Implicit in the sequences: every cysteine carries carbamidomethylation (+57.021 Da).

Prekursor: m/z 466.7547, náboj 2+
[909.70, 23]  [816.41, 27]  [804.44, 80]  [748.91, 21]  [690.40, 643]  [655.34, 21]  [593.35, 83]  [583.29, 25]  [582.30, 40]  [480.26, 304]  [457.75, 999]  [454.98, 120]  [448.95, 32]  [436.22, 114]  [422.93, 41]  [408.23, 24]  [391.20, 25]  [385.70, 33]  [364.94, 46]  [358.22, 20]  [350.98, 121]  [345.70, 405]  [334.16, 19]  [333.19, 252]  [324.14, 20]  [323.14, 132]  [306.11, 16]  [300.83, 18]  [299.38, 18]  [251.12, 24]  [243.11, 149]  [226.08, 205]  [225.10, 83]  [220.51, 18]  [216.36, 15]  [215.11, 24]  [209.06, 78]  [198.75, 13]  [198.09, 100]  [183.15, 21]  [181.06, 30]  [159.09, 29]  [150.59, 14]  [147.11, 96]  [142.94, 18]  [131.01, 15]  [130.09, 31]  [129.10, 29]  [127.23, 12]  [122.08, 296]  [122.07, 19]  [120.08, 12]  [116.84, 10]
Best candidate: QNPLFWK - 0.99
Modifications: none; Elemental formula: C46H65N11O10; Theoretical neutral mass: 931.4916 Da; Mass error: +3.5 ppm; Share of listed intensity explained: 74%; Protein match: Protein Hikeshi (HIKESHI, Q53FT3); Position in protein: 190-196; Taxon: Homo sapiens
Ion assignments:
457.75: precursor-H2O^2
690.40: y5
345.70: y5^2
480.26: y3
333.19: y2
226.08: b2-NH3
243.11: b2
323.14: b3-NH3
436.22: b4-NH3
147.11: y1
225.10: b2-H2O
593.35: y4
804.44: y6
582.30: b5-H2O
130.09: y1-NH3
159.09: imm(W)
129.10: y1-H2O
583.29: b5-NH3
215.11: a2
358.22: internal PLF
120.08: imm(F)

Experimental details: Species sampled: Homo sapiens. Ions fragmented via HCD.